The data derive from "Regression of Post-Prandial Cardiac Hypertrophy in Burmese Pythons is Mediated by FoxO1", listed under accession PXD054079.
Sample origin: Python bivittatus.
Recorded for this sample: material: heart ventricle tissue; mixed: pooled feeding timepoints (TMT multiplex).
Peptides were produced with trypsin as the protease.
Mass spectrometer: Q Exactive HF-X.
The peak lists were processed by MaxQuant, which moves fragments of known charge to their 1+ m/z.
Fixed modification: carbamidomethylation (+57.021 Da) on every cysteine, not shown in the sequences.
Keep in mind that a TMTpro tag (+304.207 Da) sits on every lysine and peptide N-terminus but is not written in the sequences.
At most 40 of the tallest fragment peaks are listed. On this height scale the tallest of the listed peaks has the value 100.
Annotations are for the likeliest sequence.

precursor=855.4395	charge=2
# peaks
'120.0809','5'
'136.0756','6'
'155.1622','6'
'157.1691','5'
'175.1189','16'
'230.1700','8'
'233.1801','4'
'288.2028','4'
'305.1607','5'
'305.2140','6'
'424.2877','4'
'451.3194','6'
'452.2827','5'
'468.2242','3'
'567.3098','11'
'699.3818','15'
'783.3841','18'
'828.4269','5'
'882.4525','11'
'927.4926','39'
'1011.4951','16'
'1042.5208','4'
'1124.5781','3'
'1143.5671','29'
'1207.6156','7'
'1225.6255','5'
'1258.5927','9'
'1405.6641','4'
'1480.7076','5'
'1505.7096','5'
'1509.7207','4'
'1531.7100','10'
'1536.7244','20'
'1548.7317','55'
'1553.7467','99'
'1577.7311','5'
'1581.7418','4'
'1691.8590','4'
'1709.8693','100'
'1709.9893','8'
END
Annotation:
- y1 +R, 175.1189
- y5, 699.3818
- y6 +E, 828.4269
- y7 +V, 927.4926
- y8 +D, 1042.5208
- y9 +T, 1143.5671
- y10 +D, 1258.5927
- b1 +F, 452.2827
- b2 +D, 567.3098
- b4 +TD, 783.3841
- b5 +V, 882.4525
- b6 +E, 1011.4951
- b7 +L, 1124.5781
- b8 +T, 1225.6255
- y2-NH3, 305.1607
- y3-NH3, 468.2242
- b8-H2O, 1207.6156
- a1, 424.2877
- parent, 1709.8693
- F immonium, 120.0809
- Y immonium, 136.0756
- cleaved tag, 305.2140
Sequence: FDTDVELTYFR
Chance of being right: 99%
Runners-up: none in contention
Modified residues: only the fixed ones
Chemical formula: C73[13C]7H117N15[15N]2O24
Monoisotopic mass: 1708.8633 Da
Intensity explained: 56%
Backbone bonds with an ion: 9 of 10
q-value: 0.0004
Measured neutral mass: 1708.864 Da
Order taken from the database: Y9-F10